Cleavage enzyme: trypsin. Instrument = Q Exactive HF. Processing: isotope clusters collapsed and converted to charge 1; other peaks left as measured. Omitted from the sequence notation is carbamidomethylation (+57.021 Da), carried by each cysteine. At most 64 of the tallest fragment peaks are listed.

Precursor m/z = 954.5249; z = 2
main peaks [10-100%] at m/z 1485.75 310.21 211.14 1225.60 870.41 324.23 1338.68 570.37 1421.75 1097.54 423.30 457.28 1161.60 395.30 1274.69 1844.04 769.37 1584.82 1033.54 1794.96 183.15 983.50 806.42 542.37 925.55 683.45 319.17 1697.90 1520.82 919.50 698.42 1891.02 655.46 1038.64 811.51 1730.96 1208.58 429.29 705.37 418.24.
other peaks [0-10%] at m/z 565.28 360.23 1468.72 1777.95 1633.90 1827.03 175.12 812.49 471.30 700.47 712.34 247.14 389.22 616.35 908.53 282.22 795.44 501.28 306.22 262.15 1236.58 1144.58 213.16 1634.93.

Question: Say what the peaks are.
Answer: y13 at 1485.75, PLV internal at 310.21, b2 at 211.14, y11 at 1225.60, y8 at 870.41, b3 at 324.23, y12 at 1338.68, b5 at 570.37, y13-CH4SO at 1421.75, y10 at 1097.54, b4 at 423.30, PLVF internal at 457.28, y11-CH4SO at 1161.60, a4 at 395.30, y12-CH4SO at 1274.69, y7 at 769.37, y14 at 1584.82, y10-CH4SO at 1033.54, y16 at 1794.96, a2 at 183.15, y9 at 983.50, y8-CH4SO at 806.42, a5 at 542.37, b8 at 925.55, b6 at 683.45, y3 at 319.17, y15 at 1697.90, y14-CH4SO at 1520.82, y9-CH4SO at 919.50, PLVFLQ internal at 698.42, a6 at 655.46, b9 at 1038.64, b7 at 811.51, y16-CH4SO at 1730.96, y11-NH3 at 1208.58, y7-CH4SO at 705.37, y4 at 418.24, y5 at 565.28, LVF internal at 360.23, y13-NH3 at 1468.72, y15-CH4SO at 1633.90, y1 at 175.12, y6 at 712.34, VF internal at 247.14, FLQ internal at 389.22, b8-NH3 at 908.53, y5-CH4SO at 501.28, b3-H2O at 306.22, y2 at 262.15, LV internal at 213.16

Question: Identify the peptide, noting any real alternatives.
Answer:
* IPLVFLQNITGFM[+15.9949]VGSR (99%)

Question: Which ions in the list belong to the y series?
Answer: y1, y2, y3, y4, y5, y6, y7, y8, y9, y10, y11, y12, y13, y14, y15 and y16.